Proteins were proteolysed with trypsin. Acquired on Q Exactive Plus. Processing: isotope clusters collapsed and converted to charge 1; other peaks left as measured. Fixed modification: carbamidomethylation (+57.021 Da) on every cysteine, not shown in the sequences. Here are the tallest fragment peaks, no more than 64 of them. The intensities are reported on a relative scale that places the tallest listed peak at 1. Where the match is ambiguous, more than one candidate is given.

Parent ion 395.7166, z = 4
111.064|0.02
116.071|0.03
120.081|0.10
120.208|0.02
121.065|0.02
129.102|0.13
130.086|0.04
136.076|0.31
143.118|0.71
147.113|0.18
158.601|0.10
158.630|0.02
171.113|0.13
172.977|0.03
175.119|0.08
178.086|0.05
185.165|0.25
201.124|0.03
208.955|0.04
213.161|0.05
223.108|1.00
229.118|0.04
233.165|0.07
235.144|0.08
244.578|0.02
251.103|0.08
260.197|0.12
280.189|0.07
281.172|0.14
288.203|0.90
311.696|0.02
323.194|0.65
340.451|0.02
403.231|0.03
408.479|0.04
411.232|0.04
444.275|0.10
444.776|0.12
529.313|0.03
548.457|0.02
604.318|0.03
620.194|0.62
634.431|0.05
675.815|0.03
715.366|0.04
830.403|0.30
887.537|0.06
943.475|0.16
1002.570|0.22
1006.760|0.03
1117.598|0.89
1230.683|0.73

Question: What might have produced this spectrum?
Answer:
#1 SYVLDDSRIKDLR	99%

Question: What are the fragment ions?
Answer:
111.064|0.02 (unknown)
116.071|0.03 (unknown)
120.081|0.10 (unknown)
120.208|0.02 (unknown)
121.065|0.02 (unknown)
129.102|0.13 (unknown)
130.086|0.04 (unknown)
136.076|0.31 (imm. Y)
143.118|0.71 (unknown)
147.113|0.18 (unknown)
158.601|0.10 (unknown)
158.630|0.02 (unknown)
171.113|0.13 (unknown)
172.977|0.03 (unknown)
175.119|0.08 (y1)
178.086|0.05 (unknown)
185.165|0.25 (VL-28 internal)
201.124|0.03 (LD-28 internal)
208.955|0.04 (unknown)
213.161|0.05 (VL internal)
223.108|1.00 (a2)
229.118|0.04 (LD internal)
233.165|0.07 (unknown)
235.144|0.08 (unknown)
244.578|0.02 (unknown)
251.103|0.08 (b2)
260.197|0.12 (unknown)
280.189|0.07 (unknown)
281.172|0.14 (unknown)
288.203|0.90 (y2)
311.696|0.02 (unknown)
323.194|0.65 (unknown)
340.451|0.02 (unknown)
403.231|0.03 (y3)
408.479|0.04 (unknown)
411.232|0.04 (unknown)
444.275|0.10 (y7^2+)
444.776|0.12 (unknown)
529.313|0.03 (unknown)
548.457|0.02 (unknown)
604.318|0.03 (unknown)
620.194|0.62 (unknown)
634.431|0.05 (unknown)
675.815|0.03 (unknown)
715.366|0.04 (unknown)
830.403|0.30 (unknown)
887.537|0.06 (y7)
943.475|0.16 (unknown)
1002.570|0.22 (y8)
1006.760|0.03 (unknown)
1117.598|0.89 (y9)
1230.683|0.73 (y10)

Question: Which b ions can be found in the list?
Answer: b2.

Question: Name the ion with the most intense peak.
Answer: The peak at m/z 223.108 comes from a2, that is, the first 2 residues (SY), charge 1+, minus CO.

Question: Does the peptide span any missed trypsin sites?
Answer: 2, on the C-terminal side of R8 and K10.